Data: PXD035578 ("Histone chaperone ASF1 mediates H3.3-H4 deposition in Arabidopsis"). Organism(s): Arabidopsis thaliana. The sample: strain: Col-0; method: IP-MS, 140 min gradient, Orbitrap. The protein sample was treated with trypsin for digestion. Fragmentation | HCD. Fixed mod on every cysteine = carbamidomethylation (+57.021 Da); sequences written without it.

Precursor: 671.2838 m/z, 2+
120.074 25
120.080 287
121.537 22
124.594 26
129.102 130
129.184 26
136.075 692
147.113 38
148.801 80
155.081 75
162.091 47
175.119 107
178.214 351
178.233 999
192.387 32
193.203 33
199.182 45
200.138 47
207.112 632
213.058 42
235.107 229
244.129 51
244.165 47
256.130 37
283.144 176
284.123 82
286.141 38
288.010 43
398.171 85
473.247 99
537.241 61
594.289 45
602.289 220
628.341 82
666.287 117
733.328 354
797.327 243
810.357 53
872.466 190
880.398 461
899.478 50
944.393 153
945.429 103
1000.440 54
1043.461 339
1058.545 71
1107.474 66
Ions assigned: {"y1 +R": 175.119, "y4 +M(ox)NT": 537.241, "y5 +E": 666.287, "y6 +M": 797.327, "y7 +F": 944.393, "b2 +SF": 235.107, "b3 +Y": 398.171, "y4-CH4SO": 473.247, "y5-CH4SO": 602.289, "y6-CH4SO": 733.328, "y7-CH4SO": 880.398, "y8-CH4SO": 1043.461, "a2": 207.112, "imm. F": 120.080, "imm. Y": 136.075}
Candidates:
#1 SFYFMEM(ox)NTR, 0.99
Mods: oxidation on M7; Formula: C59H84N14O18S2; Monoisotopic mass: 1340.5529 Da; Precursor mass error: +0.1 ppm; Matched intensity: 56%; Bonds covered: 6 of 9; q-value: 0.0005